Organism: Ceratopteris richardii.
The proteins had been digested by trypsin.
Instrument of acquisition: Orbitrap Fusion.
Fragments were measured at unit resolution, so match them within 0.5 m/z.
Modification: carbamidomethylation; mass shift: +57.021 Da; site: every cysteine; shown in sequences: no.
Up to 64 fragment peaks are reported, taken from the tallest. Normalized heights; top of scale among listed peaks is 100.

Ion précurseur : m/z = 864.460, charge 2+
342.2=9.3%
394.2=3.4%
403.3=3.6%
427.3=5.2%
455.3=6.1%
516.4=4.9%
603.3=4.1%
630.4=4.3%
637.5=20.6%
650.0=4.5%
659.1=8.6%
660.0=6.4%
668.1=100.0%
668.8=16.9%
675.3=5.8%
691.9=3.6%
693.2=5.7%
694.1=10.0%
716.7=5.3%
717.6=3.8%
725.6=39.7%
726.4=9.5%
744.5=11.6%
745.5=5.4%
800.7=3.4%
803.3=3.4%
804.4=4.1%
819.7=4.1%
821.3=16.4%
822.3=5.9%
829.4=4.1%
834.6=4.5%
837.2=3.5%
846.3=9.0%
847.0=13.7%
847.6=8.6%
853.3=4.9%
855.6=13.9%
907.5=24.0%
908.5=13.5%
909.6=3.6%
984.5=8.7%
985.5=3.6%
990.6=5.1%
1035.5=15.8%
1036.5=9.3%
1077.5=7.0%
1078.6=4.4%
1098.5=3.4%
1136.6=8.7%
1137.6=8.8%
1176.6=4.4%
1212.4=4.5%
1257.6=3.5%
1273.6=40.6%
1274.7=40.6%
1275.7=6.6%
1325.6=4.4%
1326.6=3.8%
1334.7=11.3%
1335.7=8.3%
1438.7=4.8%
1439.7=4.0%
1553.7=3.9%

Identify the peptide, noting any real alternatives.
LIDIPVSNCINSNIR
Certainty: 99%

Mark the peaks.
- 1273.6: y(11)
- 1274.7: y(11)+i
- 637.5: y(11)(2+)
- 855.6: prec-H2O(2+)
- 694.1: y(12)(2+)
- 342.2: b(3)
- 984.5: a(9)
- 1077.5: y(9)
- 455.3: b(4)
- 427.3: a(4)
- 990.6: y(8)
- 834.6: b(8)-H2O
- 1078.6: y(9)+i
- 1176.6: y(10)
- 603.3: y(5)
- 1553.7: b(14)

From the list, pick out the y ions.
y5, y8, y9, y10, y11 and y12.